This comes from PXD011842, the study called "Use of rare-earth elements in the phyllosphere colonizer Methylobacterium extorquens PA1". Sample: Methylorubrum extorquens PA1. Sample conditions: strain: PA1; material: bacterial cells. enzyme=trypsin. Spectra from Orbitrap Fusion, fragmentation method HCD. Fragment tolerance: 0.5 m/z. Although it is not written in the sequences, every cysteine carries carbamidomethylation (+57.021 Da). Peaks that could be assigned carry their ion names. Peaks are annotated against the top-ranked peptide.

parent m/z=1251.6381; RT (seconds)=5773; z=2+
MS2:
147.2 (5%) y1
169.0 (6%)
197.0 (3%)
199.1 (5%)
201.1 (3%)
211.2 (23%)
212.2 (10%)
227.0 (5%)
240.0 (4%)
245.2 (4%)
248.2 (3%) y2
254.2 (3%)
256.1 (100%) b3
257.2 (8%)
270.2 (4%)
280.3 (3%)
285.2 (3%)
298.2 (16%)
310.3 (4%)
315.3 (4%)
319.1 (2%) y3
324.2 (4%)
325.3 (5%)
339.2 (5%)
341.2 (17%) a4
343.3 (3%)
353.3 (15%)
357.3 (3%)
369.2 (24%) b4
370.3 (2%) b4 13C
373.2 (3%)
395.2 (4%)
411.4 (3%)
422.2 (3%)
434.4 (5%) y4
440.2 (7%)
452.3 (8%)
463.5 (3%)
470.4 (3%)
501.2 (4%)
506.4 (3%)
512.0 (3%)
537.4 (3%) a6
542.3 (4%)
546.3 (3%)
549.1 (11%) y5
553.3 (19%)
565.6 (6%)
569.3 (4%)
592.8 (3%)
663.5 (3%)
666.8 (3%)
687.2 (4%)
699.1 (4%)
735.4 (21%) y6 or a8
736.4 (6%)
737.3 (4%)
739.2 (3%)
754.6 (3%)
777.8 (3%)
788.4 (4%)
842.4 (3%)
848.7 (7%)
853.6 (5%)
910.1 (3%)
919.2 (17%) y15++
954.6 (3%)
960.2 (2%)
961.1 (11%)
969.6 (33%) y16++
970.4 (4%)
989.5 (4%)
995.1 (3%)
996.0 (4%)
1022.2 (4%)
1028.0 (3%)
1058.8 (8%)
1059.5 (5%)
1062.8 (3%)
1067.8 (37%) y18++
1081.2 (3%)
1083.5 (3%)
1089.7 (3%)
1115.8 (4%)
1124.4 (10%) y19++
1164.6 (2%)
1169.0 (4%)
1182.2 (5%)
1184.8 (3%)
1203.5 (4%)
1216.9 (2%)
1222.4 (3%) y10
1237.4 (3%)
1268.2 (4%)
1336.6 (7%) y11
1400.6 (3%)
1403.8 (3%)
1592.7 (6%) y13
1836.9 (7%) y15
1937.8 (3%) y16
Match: AAIIPVTPFQQNCTLIWDDATK, 99%
Theoretical neutral mass: 2501.2624 Da; Matched intensity: 46%; Bond coverage: 12 of 21; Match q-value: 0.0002; From protein: Uncharacterized protein (BK022_23085, A0A1S1P4N7); Measured neutral mass: 2501.262 Da